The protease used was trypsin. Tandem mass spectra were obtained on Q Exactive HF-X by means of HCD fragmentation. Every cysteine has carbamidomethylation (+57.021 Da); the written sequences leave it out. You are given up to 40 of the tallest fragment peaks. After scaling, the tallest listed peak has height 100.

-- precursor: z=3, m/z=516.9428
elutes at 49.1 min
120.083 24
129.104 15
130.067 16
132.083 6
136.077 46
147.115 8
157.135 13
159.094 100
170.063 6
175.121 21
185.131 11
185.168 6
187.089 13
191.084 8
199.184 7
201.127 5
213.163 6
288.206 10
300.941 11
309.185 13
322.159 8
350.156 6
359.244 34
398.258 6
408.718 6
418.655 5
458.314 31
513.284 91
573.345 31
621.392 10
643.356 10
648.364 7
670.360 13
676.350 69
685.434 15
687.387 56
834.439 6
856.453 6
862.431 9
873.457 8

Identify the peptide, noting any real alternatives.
{"RAGLDYWNDVAIR": "secure, 99%"}

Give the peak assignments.
  159.094 imm W
  513.284 b5
  676.350 b6
  687.387 y6
  136.077 imm Y
  359.244 y3
  458.314 y4
  573.345 y5
  175.121 y1
  157.135 int. AI-28
  670.360 y6-17
  185.131 int. AI
  288.206 y2
  862.431 b7
  322.159 int. YW-28
  398.258 b4
  834.439 a7
  350.156 int. YW

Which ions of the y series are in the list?
y1, y2, y3, y4, y5 and y6.

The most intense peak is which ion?
m/z 159.094 represents imm W, namely the immonium ion of tryptophan.